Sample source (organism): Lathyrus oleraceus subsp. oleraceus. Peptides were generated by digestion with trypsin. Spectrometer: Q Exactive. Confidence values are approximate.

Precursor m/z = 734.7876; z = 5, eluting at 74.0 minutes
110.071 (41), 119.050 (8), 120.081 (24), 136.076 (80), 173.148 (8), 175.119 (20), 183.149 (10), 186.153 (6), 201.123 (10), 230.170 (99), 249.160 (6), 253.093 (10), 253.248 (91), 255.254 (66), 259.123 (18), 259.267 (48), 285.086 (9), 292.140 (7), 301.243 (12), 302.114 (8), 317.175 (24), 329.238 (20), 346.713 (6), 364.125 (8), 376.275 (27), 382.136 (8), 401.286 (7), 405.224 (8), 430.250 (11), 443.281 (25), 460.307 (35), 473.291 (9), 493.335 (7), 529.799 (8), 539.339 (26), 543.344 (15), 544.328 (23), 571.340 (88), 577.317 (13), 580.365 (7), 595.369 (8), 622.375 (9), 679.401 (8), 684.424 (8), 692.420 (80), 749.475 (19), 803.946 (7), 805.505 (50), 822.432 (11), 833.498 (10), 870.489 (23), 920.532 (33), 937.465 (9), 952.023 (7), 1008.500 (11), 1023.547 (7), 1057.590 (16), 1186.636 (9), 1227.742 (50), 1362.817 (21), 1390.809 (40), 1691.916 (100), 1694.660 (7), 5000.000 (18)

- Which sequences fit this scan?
  (tmt)-VNQIADK(tmt)YWDLYSNDSLEHDLPGHLLR
Assignment confidence: 99%

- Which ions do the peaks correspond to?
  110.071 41 H immonium
119.050 8 ?
120.081 24 ?
136.076 80 Y immonium
173.148 8 ?
175.119 20 y(1)
183.149 10 ?
186.153 6 ?
201.123 10 int SL
230.170 99 cleaved tag
249.160 6 ?
253.093 10 int HD
253.248 91 ?
255.254 66 ?
259.123 18 ?
259.267 48 ?
285.086 9 ?
292.140 7 int PGH
301.243 12 a(1)
302.114 8 int WD
317.175 24 ?
329.238 20 b(1)
346.713 6 y(6)^2+
364.125 8 int EHD-18
376.275 27 ?
382.136 8 int EHD
401.286 7 y(3)
405.224 8 int LPGH
430.250 11 ?
443.281 25 b(2)
460.307 35 ?
473.291 9 int DK(tmt)
493.335 7 ?
529.799 8 ?
539.339 26 ?
543.344 15 a(3)
544.328 23 int ADK(tmt)
571.340 88 b(3)
577.317 13 ?
580.365 7 ?
595.369 8 y(5)
622.375 9 ?
679.401 8 ?
684.424 8 b(4)
692.420 80 y(6)
749.475 19 ?
803.946 7 ?
805.505 50 y(7)
822.432 11 int DK(tmt)YW
833.498 10 ?
870.489 23 b(6)
920.532 33 y(8)
937.465 9 ?
952.023 7 ?
1008.500 11 ?
1023.547 7 ?
1057.590 16 y(9)
1186.636 9 y(10)
1227.742 50 b(7)
1362.817 21 a(8)
1390.809 40 b(8)
1691.916 100 b(10)
1694.660 7 ?
5000.000 18 ?

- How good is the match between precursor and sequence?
  Referenced to the computed m/z of 734.7871, the error is +0.6 ppm.